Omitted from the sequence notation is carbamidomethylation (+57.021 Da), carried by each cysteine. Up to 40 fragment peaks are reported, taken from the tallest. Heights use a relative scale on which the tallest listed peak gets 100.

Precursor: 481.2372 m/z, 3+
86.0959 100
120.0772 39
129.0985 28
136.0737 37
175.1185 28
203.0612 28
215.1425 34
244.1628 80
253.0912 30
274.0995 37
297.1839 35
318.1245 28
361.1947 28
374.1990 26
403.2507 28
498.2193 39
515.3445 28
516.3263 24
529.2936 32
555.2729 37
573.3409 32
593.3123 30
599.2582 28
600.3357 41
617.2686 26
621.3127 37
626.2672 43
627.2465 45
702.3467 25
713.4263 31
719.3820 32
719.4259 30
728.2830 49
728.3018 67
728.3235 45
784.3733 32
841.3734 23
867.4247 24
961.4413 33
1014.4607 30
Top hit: GGPIYIITEYCR, probability 0.90
Calculated monoisotopic mass: 1440.7071 Da
Intensity explained: 25%
Protein match: Platelet-derived growth factor receptor beta (PDGFRB, P09619)
Protein positions: 674-685
Precursor neutral mass: 1440.690 Da
Residues the ladder does not order: G1-I6, Y10-C11
Peaks accounted for: 86.10 [imm L/I], 136.07 [imm Y], 175.12 [y(1)], 318.12 [y(2)-NH3], 498.22 [y(3)], 627.25 [y(4)], 728.30 [y(5)], 841.37 [y(6)]

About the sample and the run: This sample is of Homo sapiens origin. Proteins were digested with trypsin. The instrument in this experiment was TripleTOF 5600.